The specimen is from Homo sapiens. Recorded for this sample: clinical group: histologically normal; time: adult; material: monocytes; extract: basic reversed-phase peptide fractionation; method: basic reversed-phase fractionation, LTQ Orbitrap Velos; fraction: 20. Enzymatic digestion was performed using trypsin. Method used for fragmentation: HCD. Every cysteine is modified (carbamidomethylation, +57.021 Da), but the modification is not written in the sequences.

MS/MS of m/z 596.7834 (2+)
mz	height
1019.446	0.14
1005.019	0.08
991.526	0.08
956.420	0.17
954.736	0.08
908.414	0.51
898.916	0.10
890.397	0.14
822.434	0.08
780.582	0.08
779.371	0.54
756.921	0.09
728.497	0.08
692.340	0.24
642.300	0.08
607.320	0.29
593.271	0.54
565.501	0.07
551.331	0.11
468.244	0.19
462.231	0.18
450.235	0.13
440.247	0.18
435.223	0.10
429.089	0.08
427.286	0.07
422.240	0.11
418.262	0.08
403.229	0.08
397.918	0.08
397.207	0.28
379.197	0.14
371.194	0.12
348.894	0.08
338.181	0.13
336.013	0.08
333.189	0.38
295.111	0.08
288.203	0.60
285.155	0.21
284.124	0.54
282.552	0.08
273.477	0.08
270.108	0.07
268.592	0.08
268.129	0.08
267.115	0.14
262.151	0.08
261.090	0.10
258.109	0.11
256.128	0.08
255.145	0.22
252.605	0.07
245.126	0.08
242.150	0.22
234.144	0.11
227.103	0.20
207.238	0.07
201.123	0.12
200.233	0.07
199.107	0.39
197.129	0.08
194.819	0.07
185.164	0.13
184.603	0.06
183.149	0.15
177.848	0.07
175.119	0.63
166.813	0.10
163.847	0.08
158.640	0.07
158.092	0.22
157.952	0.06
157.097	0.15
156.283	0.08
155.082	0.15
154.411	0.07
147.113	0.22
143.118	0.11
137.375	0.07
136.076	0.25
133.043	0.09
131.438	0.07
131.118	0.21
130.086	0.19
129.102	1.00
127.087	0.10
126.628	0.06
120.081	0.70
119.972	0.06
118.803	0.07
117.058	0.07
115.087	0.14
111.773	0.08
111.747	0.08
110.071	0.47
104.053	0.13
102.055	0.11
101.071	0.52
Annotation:
y1 +R	175.12
y2 +S	262.15
y3 +A	333.19
y4 +E	462.23
y5 +M	593.27
y6 +V	692.34
y7 +S	779.37
y8 +E	908.41
b1 +[+43.0058]-L	157.10
b2 +Q	285.16
y1-NH3	158.09
y2-NH3	245.13
y8-H2O	890.40
y9-NH3	1019.45
b2-NH3	268.13
a1	129.10
immonium Q	101.07
immonium E	102.06
immonium M	104.05
ID: [+43.0058]-LQESVMEASR (confidence 99%)
Mods: carbamylation on the N-terminus
Formula: C47H81N15O19S
Precursor error: -2.6 ppm
Protein: Double-strand-break repair protein rad21 homolog (RAD21, O60216)
Location: 451-460
Measured neutral mass: 1191.552 Da
Order not fixed by the main ion series: none